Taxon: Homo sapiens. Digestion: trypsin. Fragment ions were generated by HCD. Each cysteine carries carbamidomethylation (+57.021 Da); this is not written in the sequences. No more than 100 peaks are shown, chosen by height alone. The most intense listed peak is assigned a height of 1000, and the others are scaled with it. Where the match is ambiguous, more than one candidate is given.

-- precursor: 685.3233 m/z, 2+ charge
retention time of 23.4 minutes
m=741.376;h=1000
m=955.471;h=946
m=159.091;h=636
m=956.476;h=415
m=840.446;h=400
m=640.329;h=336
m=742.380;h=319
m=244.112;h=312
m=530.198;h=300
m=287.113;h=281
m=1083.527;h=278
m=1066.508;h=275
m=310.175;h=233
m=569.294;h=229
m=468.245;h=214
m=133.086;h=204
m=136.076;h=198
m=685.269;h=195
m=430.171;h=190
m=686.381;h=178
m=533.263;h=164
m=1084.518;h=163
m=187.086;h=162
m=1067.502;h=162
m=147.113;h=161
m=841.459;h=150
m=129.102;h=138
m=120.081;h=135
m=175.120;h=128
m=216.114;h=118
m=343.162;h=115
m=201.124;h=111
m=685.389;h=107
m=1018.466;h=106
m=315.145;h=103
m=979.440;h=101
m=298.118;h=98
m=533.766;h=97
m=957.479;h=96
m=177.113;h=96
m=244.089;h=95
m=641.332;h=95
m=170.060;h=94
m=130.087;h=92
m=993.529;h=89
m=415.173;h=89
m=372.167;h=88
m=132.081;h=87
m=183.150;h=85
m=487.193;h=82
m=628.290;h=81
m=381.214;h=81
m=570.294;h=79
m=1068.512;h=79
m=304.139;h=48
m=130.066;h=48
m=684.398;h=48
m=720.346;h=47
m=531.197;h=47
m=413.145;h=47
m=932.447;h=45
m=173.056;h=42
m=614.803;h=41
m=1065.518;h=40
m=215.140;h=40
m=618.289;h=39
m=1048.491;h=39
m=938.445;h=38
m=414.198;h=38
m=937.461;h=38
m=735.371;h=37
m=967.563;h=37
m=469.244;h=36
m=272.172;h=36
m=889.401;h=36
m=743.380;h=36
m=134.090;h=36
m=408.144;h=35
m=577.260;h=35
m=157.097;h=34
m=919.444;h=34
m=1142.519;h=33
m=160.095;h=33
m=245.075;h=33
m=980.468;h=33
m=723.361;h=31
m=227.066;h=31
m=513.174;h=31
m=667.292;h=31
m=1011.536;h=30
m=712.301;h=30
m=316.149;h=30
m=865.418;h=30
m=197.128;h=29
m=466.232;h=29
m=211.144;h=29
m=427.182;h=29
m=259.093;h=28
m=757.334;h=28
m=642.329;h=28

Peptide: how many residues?
Residue count: 12.

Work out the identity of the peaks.
y1-H2O = 129.10; y1-NH3 = 130.09; Imm-Y = 136.08; y1 = 147.11; Imm-W = 159.09; Imm-W M+1 = 160.10; int VT = 201.12; b2 = 287.11; y2 = 310.18; int WQ = 315.15; int DVT = 316.15; int QDV = 343.16; y3 = 381.21; b3 = 415.17; int WQD = 430.17; y4 = 468.25; y4 M+1 = 469.24; b4-NH3 = 513.17; b4 = 530.20; b4 M+1 = 531.20; y10-H2O^2 = 533.26; y10-H2O^2 M+1 = 533.77; y5 = 569.29; y5 M+1 = 570.29; y6 = 640.33; y6 M+1 = 641.33; b6-H2O = 712.30; y7-H2O = 723.36; y7 = 741.38; y7 M+1 = 742.38; y7 M+2 = 743.38; y8 = 840.45; y9-H2O = 937.46; y9-NH3 = 938.45; y9 = 955.47; y9 M+1 = 956.48; y9 M+2 = 957.48; y10-H2O = 1065.52; y10-NH3 = 1066.51; y10-NH3 M+1 = 1067.50; y10-NH3 M+2 = 1068.51; y10 = 1083.53

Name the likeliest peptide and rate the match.
1) [+43.0058]-GWQDVTATSAYK	99%

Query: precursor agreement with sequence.
m/z (calc) = 685.3228; error = +0.8 ppm.

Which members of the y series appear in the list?
y1, y2, y3, y4, y5, y6, y7, y8, y9 and y10.